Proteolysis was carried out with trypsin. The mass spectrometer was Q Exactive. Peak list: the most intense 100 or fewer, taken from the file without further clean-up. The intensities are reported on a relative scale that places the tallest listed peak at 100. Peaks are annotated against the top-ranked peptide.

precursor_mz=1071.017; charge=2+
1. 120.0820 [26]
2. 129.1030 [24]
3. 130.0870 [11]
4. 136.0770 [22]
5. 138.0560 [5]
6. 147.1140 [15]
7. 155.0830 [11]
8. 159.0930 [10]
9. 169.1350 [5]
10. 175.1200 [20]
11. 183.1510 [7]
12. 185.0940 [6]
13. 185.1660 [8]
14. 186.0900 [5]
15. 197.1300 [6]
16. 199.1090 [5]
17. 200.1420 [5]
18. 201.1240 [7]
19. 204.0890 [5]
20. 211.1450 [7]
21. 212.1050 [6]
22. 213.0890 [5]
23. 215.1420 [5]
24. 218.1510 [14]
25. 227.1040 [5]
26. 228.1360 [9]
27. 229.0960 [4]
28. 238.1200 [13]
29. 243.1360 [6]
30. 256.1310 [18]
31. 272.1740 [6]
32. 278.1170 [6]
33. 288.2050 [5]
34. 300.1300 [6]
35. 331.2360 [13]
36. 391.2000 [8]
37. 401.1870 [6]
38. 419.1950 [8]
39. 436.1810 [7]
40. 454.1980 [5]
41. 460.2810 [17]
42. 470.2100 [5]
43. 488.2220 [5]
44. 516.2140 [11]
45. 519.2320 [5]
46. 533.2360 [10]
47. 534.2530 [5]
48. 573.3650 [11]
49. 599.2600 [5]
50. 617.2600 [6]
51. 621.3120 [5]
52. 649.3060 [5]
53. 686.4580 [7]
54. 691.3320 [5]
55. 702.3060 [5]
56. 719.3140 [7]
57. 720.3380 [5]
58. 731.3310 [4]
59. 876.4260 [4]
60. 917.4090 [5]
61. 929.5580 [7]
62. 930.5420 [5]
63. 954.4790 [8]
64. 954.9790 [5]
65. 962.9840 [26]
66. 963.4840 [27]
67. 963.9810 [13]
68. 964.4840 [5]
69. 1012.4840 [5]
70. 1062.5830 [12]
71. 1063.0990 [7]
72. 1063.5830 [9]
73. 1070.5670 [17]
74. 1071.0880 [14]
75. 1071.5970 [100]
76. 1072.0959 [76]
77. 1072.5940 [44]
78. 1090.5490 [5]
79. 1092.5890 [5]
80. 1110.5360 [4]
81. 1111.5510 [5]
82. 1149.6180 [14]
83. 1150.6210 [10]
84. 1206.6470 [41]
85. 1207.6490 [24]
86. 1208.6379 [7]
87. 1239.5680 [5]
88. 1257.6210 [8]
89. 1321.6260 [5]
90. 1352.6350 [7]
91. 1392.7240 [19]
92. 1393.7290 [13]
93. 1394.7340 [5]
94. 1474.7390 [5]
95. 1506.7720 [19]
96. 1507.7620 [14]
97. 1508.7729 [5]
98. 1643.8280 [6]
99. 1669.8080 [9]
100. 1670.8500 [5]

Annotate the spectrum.
y1-H2O	129.1030
y1-NH3	130.0870
immonium Y	136.0770
y1	147.1140
immonium W	159.0930
y2-H2O	200.1420
y2-NH3	201.1240
y2	218.1510
internal-PGT-H2O	238.1200
internal-PGT	256.1310
internal-GGY	278.1170
y3	331.2360
internal-PGTY	419.1950
b5-H2O	454.1980
y4	460.2810
internal-PGTYN	533.2360
y5	573.3650
b6-H2O	617.2600
y6	686.4580
y17-NH3++	954.4790
y17-NH3++ iso1	954.9790
y17++	962.9840
y17++ iso1	963.4840
y17++ iso2	963.9810
y17++ iso3	964.4840
y10	1149.6180
y10 iso1	1150.6210
y11	1206.6470
y11 iso1	1207.6490
y12	1392.7240
y12 iso1	1393.7290
y12 iso2	1394.7340
y13	1506.7720

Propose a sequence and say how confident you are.
ESPGTYNWGGYNELLELAK - secure

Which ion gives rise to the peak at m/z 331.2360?
The ion y3 accounts for m/z 331.2360: the last 3 residues (LAK), charge 1+.

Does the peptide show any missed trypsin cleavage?
No, none.

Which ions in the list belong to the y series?
y1, y2, y3, y4, y5, y6, y10, y11, y12, y13 and y17.